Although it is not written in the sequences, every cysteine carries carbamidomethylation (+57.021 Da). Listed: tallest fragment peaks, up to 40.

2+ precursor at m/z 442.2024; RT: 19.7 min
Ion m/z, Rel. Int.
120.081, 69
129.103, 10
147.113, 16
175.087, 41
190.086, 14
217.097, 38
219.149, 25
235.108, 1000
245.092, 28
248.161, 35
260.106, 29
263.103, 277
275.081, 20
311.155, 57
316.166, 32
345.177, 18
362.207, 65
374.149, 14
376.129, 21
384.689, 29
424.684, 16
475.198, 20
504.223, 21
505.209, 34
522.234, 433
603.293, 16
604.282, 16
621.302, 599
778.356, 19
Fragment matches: 147.113 (y1 +K) | 248.161 (y2 +T) | 362.207 (y3 +N) | 522.234 (y4 +C) | 621.302 (y5 +V) | 311.155 (y5^2) | 384.689 (y6^2 +F) | 263.103 (b2 +DF) | 129.103 (y1-18) | 345.177 (y3-17) | 504.223 (y4-18) | 505.209 (y4-17) | 603.293 (y5-18) | 604.282 (y5-17) | 245.092 (b2-18) | 235.108 (a2) | 260.106 (VC internal) | 275.081 (CN internal) | 374.149 (VCN internal) | 376.129 (CNT internal) | 475.198 (VCNT internal) | 120.081 (imm(F))
Suggested sequence: DFVCNTK 99%
Monoisotopic mass: 882.3906 Da; Share of listed intensity explained: 94%; Backbone bonds with an ion: 6 of 6; Neutral mass: 882.390 Da; Residues the ladder does not order: none

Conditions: Sample conditions: run type: standard. Ions fragmented via HCD. No biological sample was used; the peptides were synthesised.